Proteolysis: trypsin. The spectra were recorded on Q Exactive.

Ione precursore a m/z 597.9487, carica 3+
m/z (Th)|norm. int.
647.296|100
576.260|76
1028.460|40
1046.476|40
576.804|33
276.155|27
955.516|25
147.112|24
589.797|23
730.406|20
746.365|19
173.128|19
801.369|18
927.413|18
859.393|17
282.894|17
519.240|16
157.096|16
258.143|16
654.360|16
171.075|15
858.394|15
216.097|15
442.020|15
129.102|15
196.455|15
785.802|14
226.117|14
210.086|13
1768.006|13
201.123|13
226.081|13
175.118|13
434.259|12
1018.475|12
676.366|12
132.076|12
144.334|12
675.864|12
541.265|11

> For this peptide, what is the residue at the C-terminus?
Lysine (K)

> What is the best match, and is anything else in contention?
#1 VTERDAEGSTVAGGGEEK, firm

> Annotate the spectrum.
129.102: y1-H2O | 147.112: y1 | 173.128: a2 | 201.123: b2 | 258.143: y2-H2O | 276.155: y2 | 519.240: y5 | 576.260: y6 | 647.296: y7 | 746.365: y8 | 801.369: b7 | 858.394: b8 | 927.413: b9-H2O | 1018.475: a10 | 1028.460: b10-H2O | 1046.476: b10

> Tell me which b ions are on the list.
b2, b7, b8 and b10.

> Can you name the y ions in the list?
y1, y2, y5, y6, y7 and y8.

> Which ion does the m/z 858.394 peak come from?
For m/z 858.394, the assignment is b8: the first 8 residues (VTERDAEG), charge 1+.

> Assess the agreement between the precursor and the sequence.
From the calculated m/z, 597.9500, an error of -2.2 ppm follows.